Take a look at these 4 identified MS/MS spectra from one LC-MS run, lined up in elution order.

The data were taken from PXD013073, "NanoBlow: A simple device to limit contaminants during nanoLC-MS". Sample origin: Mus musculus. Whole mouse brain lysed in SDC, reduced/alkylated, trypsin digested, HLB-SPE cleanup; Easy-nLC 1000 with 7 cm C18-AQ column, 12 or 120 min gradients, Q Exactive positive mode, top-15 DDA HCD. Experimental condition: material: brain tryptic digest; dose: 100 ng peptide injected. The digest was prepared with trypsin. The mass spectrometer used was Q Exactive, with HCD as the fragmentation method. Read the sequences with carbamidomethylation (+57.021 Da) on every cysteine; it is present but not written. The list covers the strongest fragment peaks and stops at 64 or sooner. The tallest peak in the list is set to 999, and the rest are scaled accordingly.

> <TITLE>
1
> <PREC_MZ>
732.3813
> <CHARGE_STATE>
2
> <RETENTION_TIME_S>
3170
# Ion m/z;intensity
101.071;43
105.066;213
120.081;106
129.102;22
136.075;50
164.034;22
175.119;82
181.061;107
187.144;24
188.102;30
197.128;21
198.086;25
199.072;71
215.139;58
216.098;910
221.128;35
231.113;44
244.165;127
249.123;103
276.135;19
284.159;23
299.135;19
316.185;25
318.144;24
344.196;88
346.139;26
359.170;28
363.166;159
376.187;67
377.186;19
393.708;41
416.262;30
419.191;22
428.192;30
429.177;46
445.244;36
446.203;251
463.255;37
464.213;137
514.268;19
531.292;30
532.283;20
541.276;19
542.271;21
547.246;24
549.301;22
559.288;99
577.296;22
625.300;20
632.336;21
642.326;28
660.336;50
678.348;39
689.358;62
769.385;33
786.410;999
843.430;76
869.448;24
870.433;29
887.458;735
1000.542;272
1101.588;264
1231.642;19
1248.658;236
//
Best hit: SQFTITPGSEQIR
Reliability: 0.99
Mods: none; Source protein: Aconitate hydratase, mitochondrial (Aco2, Q99KI0)
Explained peaks: immonium Q (101.071); immonium F (120.081); y1 (175.119); internal-TI-CO (187.144); a2 (188.102); internal-TI-H2O (197.128); b2-H2O (198.086); b2-NH3 (199.072); internal-TI (215.139); b2 (216.098); internal-FT-CO (221.128); internal-FT-H2O (231.113); internal-FT (249.123); internal-QF (276.135); internal-TIT (316.185); b3-NH3 (346.139); b3 (363.166); y7(2+) (393.708); y3 (416.262); b4-H2O (446.203); internal-FTIT (463.255); b4 (464.213); a5 (549.301); b5-H2O (559.288); b5 (577.296); y5 (632.336); b6-H2O (660.336); b6 (678.348); y6 (689.358); y7-NH3 (769.385); y7 (786.410); y8-H2O (869.448); y8-NH3 (870.433); y8 (887.458); y9 (1000.542); y10 (1101.588); y11 (1248.658)

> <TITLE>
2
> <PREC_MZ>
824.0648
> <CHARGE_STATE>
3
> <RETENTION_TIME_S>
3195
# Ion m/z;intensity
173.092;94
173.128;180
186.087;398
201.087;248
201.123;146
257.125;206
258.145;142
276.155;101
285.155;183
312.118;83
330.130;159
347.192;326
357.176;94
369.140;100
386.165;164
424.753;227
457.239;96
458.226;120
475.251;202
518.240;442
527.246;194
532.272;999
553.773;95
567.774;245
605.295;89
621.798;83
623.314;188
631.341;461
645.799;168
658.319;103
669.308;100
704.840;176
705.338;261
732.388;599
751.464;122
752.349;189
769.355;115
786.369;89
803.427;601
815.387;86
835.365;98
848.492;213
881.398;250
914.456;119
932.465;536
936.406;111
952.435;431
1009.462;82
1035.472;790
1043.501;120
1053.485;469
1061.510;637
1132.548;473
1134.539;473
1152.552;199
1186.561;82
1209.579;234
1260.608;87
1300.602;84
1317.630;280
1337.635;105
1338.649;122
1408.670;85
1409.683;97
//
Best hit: VTVDHAEEATVGQAEEATVGQAEK picked at isotope +1
Reliability: 0.90
Mods: none
Explained peaks: internal-AT (173.092); a2 (173.128); internal-GQ (186.087); internal-AE (201.087); b2 (201.123); internal-GQA (257.125); y2-H2O (258.145); y2 (276.155); internal-VGQ (285.155); internal-AEE-H2O (312.118); internal-AEE (330.130); y3 (347.192); internal-GQAE (386.165); y4-H2O (457.239); y4-NH3 (458.226); y4 (475.251); b10-H2O(2+) (518.240); b10(2+) (527.246); y5 (532.272); b11-H2O(2+) (567.774); b12(2+) (605.295); y12-H2O(2+) (621.798); b6 (623.314); y6 (631.341); b14(2+) (704.840); b14(2+) M+1 (705.338); y7 (732.388); b15(2+) (769.355); y8 (803.427); b8 (881.398); y9-H2O (914.456); y9 (932.465); b9 (952.435); b10-H2O (1035.472); y10-H2O (1043.501); b10 (1053.485); y10 (1061.510); y11 (1132.548); b11-H2O (1134.539); b11 (1152.552); b12 (1209.579); y12 (1260.608); y13-NH3 (1300.602); y13 (1317.630); b13 (1337.635); b13 M+1 (1338.649); b14 (1408.670); b14 M+1 (1409.683)

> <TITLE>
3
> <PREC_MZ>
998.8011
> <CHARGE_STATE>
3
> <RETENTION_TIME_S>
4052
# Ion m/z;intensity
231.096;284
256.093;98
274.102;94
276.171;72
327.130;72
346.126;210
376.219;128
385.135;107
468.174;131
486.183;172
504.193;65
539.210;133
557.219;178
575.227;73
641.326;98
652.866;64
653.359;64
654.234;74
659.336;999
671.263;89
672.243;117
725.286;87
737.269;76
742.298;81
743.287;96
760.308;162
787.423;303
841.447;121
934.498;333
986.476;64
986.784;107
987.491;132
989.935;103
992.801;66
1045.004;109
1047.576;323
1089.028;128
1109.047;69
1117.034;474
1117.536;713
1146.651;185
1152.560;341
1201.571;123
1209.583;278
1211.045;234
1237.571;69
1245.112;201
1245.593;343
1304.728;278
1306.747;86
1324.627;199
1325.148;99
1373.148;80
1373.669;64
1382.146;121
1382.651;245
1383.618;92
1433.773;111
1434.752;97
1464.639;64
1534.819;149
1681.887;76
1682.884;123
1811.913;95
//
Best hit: TEDGSAKAGSDYEYSEGTLVFKPGETQK
Reliability: 0.90
Mods: none
Explained peaks: b2 (231.096); internal-SEG-H2O (256.093); internal-SEG (274.102); b3 (346.126); y3 (376.219); b4-H2O (385.135); y6-H2O (641.326); y12(2+) (652.866); y6 (659.336); y7 (787.423); y8 (934.498); precursor-H2O(3+) (992.801); y10 (1146.651); b24(2+) (1245.593); y12 (1304.728); y25(2+) (1325.148); y26-H2O(2+) (1373.669); y26(2+) (1382.651); y13 (1433.773)

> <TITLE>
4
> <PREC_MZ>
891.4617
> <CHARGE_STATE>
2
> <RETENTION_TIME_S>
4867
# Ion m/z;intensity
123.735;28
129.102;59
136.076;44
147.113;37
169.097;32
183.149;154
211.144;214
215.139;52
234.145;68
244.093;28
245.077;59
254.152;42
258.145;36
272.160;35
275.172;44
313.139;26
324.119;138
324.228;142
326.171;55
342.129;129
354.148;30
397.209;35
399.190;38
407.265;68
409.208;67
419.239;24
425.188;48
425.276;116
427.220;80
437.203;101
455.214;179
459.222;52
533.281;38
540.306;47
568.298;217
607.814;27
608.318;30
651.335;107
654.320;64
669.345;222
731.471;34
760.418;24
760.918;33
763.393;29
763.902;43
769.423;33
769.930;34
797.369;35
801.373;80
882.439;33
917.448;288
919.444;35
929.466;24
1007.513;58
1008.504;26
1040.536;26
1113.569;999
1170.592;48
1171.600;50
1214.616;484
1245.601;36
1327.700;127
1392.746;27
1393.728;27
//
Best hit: EDPLLTPVPASENPFR
Reliability: 0.99
Mods: none; Source protein: Guanine nucleotide-binding protein G(I)/G(S)/G(O) subunit gamma-2 (Gng2, P63213)
Explained peaks: internal-PA (169.097); internal-PL-CO (183.149); internal-PL (211.144); internal-LT (215.139); internal-EN (244.093); b2 (245.077); b3-H2O (324.119); internal-PLL (324.228); internal-DPL (326.171); b3 (342.129); y3 (419.239); internal-PLLT (425.276); a4 (427.220); b4-H2O (437.203); b4 (455.214); y4 (533.281); a5 (540.306); b5 (568.298); y11(2+) (607.814); y11(2+) M+1 (608.318); b6-H2O (651.335); b6 (669.345); y14-H2O(2+) (760.418); y14-H2O(2+) M+1 (760.918); y14(2+) (769.423); y14(2+) M+1 (769.930); y8 (917.448); y10 (1113.569); y11 (1214.616); y12 (1327.700)